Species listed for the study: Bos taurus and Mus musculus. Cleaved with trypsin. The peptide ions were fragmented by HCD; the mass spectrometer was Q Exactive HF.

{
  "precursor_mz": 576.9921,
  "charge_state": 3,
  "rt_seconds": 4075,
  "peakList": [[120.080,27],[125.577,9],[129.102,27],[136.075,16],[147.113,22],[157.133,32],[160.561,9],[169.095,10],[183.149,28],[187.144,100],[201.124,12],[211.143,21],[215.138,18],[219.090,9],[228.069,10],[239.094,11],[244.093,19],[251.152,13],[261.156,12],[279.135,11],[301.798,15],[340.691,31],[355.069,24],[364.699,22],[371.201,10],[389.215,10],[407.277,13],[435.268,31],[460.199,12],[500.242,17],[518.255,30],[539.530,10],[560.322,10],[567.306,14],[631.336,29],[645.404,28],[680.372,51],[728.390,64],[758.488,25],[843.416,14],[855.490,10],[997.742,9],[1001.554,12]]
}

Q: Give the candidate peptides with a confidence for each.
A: ALLHPLLQDPIEQNK
Certainty: secure

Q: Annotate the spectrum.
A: 728.390 y6; 157.133 a2; 435.268 b4; 518.255 y4; 631.336 y5; 645.404 b6; 129.102 y1-H2O; 758.488 b7; 147.113 y1; 364.699 y6++; 500.242 y4-H2O; 843.416 y7; 407.277 a4; 261.156 y2; 371.201 y3-H2O; 389.215 y3

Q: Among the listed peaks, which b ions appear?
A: b4, b6 and b7.

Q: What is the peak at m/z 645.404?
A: What appears at m/z 645.404 is b6, namely the first 6 residues (ALLHPL), charge 1+.

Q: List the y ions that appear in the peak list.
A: y1, y2, y3, y4, y5, y6 and y7.